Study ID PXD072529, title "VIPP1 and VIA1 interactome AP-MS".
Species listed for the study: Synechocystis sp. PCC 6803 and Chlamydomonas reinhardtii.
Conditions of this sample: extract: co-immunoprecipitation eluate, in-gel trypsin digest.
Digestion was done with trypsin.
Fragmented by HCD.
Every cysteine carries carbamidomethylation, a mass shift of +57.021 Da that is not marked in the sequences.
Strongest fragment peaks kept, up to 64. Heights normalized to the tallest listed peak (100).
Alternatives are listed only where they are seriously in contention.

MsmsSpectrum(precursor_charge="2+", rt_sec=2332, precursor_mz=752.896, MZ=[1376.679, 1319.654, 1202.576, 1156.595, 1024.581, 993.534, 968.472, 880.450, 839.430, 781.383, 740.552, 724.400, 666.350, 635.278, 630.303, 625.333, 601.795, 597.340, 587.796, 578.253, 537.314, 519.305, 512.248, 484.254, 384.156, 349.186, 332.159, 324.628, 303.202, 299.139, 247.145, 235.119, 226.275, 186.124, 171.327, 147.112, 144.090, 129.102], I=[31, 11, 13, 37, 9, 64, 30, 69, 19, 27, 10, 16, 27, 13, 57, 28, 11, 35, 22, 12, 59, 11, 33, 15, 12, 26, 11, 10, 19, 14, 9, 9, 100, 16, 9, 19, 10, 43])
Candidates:
* KGYYIVDEPHGVK - secure, 99%
PTMs: none | Elemental formula: C70H105N17O20 | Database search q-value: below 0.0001 | From protein: glutamate--tRNA ligase (CHLRE_11g467547v5, A8JF35) | Residues: 720-732 | Residues whose order the peaks leave open: P9-H10
Matched peaks:
129.102  y1-H2O
147.112  y1
186.124  b2
235.119  int(PH)
303.202  y3
332.159  b3-NH3
349.186  b3
384.156  int(GYY)
484.254  a4
512.248  b4
537.314  y5
597.340  a5
601.795  b10++
625.333  b5
630.303  b11++
666.350  y6
724.400  b6
781.383  y7
839.430  b7
880.450  y8
968.472  b8
993.534  y9
1156.595  y10
1202.576  b10
1319.654  y11
1376.679  y12